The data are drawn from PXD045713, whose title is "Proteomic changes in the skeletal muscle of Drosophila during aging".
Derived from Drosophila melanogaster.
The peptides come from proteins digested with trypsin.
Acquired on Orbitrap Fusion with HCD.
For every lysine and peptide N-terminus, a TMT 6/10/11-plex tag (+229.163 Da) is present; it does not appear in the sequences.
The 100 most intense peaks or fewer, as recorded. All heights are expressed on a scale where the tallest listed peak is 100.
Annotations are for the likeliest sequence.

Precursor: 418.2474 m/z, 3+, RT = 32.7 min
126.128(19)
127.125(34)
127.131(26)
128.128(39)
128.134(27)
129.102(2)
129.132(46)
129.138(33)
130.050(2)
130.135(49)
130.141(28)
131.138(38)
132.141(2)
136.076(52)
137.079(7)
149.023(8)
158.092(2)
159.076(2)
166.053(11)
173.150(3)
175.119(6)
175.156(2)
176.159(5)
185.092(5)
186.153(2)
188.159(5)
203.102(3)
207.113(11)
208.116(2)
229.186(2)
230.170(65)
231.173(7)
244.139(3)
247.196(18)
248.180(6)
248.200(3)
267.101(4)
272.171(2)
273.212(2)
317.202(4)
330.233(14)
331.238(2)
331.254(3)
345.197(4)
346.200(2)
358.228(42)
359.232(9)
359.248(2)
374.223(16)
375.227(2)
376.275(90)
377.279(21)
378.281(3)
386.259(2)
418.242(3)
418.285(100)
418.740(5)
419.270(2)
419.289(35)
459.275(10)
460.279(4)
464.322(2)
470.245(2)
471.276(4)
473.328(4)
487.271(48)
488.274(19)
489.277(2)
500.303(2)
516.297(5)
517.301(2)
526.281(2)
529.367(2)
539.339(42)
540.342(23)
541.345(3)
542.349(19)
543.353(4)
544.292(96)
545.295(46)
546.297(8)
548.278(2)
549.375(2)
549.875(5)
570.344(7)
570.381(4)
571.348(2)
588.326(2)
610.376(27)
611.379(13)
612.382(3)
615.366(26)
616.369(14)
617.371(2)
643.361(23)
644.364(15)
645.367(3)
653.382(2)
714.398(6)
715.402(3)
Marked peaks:
* 126.128 = tag reporter
* 127.125 = tag reporter
* 127.131 = tag reporter
* 128.128 = tag reporter
* 128.134 = tag reporter
* 129.132 = tag reporter
* 129.138 = tag reporter
* 130.135 = tag reporter
* 130.141 = tag reporter
* 131.138 = tag reporter
* 132.141 = tag reporter+i
* 136.076 = Imm-Y
* 137.079 = Imm-Y+i
* 230.170 = whole tag
* 231.173 = whole tag+i
* 330.233 = a1
* 331.238 = a1+i
* 358.228 = b1
* 359.232 = b1+i
* 359.248 = y1-NH3
* 376.275 = y1
* 377.279 = y1+i
* 378.281 = y1+2i
* 459.275 = a2
* 460.279 = a2+i
* 470.245 = b2-NH3
* 487.271 = b2
* 488.274 = b2+i
* 489.277 = b2+2i
* 516.297 = a3
* 517.301 = a3+i
* 526.281 = b3-H2O
* 539.339 = y2
* 540.342 = y2+i
* 541.345 = y2+2i
* 544.292 = b3
* 545.295 = b3+i
* 546.297 = b3+2i
* 610.376 = y3
* 611.379 = y3+i
* 612.382 = y3+2i
* 615.366 = a4
* 616.369 = a4+i
* 617.371 = a4+2i
* 643.361 = b4
* 644.364 = b4+i
* 645.367 = b4+2i
* 714.398 = b5
* 715.402 = b5+i
Plausible peptides:
- QEGVAYK	99%
PTMs: only the fixed ones; Theoretical neutral mass: 1251.7229 Da; Error: -2.0 ppm; Bonds covered: 6 of 6; Protein: Dihydrolipoyl dehydrogenase (Dld, Q9VVL7); Protein positions: 406-412; Species: Drosophila melanogaster; Measured neutral mass: 1251.720 Da; Order taken from the database: none